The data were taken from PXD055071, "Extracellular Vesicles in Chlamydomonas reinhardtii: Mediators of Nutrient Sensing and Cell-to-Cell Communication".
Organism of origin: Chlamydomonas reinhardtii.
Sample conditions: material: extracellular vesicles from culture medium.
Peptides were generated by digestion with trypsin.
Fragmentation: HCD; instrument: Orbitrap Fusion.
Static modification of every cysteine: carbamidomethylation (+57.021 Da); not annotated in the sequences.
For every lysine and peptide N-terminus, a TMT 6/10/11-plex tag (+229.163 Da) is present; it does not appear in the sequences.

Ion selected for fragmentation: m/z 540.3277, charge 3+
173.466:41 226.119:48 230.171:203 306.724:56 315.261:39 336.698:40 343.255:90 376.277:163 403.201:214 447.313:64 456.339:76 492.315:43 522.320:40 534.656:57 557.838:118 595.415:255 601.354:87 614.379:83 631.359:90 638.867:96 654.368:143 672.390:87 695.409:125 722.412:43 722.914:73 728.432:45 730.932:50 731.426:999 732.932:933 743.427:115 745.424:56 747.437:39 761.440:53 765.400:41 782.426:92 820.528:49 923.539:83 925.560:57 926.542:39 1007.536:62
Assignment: IIRPQQDYK - very high
Chemical formula: C68[13C]8H125N17[15N]2O19; Monoisotopic mass: 1617.9608 Da; Mass error: +0.3 ppm; Bonds covered: 6 of 8; Taxon: Chlamydomonas reinhardtii; Precursor neutral mass: 1617.961 Da; Order not fixed by the main ion series: P4-Q5, D7-Y8
Annotation: 376.277 is y1, 654.368 is y3, 782.426 is y4, 1007.536 is y6, 638.867 is y8^2, 343.255 is b1, 456.339 is b2, 306.724 is b3^2, 765.400 is y4-NH3, 595.415 is b3-NH3, 820.528 is b5-NH3, 315.261 is a1, 534.656 is p-NH3^3, 230.171 is whole tag